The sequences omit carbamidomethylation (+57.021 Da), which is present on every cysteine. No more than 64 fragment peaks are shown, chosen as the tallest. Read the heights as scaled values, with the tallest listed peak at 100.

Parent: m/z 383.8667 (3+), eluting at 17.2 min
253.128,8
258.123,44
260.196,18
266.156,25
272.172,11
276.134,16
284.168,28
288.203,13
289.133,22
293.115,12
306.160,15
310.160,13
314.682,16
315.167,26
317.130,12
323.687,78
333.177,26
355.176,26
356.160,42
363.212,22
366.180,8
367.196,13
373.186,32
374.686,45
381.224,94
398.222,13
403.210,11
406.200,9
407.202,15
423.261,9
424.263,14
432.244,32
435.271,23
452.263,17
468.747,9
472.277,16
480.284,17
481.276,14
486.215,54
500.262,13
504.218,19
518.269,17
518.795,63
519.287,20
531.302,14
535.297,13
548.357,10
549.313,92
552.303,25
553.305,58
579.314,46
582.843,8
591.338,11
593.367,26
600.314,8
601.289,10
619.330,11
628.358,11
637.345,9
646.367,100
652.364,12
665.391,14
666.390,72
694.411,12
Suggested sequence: QFPMPPAPHK
Est. probability: 0.99
Lower-ranked matches: -
Mods: none | Elemental formula: C54H80N14O12S | Mass error: -1.6 ppm | Matched intensity: 42% | Bond coverage: 7 of 9 | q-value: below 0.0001 | Observed mass: 1148.578 Da | Order not shown by the fragments: Q1-F2, H9-K10
Fragment matches: 646.37 y6; 381.22 y3; 549.31 y5; 323.69 y6^2; 486.22 b4-H2O; 258.12 b2-H2O; 356.16 b3-NH3; 373.19 b3; 284.17 y2; 355.18 b3-H2O; 363.21 y3-H2O; 452.26 y4; 276.13 b2; 500.26 PPAPH internal; 403.21 PAPH internal; 601.29 b5

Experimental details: Sample: Myxococcus xanthus. Sample details: material: cells; treatment: biotin 100 µM and cephalexin 35 µg/ml; time: 4 h; medium: 1% CTT liquid medium; extract: streptavidin enrichment of biotinylated proteins, on-bead tryptic digest. enzyme=trypsin. MS/MS on Orbitrap Exploris 480, fragmentation by HCD.